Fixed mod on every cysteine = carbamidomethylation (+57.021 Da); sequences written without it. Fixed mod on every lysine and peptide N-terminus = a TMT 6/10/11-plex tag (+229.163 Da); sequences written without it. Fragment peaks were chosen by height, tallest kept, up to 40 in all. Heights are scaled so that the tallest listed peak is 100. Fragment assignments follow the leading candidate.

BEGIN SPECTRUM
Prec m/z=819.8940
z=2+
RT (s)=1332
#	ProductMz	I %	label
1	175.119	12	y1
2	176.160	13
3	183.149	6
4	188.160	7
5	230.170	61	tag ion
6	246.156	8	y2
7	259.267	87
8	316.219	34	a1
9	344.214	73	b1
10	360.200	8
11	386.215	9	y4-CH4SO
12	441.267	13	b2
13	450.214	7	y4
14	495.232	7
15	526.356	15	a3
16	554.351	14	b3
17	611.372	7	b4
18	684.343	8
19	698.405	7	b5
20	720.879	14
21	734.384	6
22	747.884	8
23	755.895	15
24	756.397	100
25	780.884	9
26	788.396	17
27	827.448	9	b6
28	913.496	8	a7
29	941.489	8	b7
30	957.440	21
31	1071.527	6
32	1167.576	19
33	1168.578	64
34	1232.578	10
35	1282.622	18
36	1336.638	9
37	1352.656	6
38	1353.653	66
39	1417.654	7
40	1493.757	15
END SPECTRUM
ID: NPIGSENM(ox)TGM(ox)AR - confident
Elemental formula: C62[13C]4H112N19[15N]O24S2; Monoisotopic mass: 1637.7704 Da; Mass error: +1.8 ppm; Intensity explained: 34%; Order taken from the database: M8-T9, G10-M11

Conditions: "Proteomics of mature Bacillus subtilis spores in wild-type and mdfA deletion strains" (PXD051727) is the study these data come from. Taxon: Bacillus subtilis PY79. Experimental condition: strain: PY79; material: mature spores; extract: high pH reversed-phase peptide fraction; fraction: 2. Digest: trypsin. MS/MS acquired on Orbitrap Fusion.